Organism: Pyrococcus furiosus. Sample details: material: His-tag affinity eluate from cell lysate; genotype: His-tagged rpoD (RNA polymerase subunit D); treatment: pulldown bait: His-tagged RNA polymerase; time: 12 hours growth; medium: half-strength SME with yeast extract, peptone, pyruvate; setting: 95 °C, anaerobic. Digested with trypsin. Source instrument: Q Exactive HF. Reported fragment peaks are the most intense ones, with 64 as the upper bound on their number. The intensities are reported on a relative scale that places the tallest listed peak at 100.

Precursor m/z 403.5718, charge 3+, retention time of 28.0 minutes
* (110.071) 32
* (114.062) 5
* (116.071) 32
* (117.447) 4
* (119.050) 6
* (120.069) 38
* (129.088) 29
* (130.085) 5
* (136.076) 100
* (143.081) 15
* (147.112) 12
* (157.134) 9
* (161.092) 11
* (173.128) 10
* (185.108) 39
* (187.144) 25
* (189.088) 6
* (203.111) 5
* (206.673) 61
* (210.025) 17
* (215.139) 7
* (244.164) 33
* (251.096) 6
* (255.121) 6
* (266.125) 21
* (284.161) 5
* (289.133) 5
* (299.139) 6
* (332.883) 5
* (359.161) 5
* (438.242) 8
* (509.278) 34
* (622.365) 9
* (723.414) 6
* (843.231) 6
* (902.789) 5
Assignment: STLALTIAGHPK
Match confidence: 99%
Could also be: none
PTMs: none
Chemical formula: C54H93N15O16
Precursor mass error: +0.9 ppm
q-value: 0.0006
Protein match: Fe-S cluster assembly ATPase SufC (sufC, A0A5C0XRP1)
Position in protein: 41-52
Explained peaks:
147.112 y1
244.164 y2
438.242 y4
509.278 y5
622.365 y6
723.414 y7
189.088 b2
130.085 y1-NH3
284.161 b3-H2O
161.092 a2
266.125 int AGH
110.071 imm H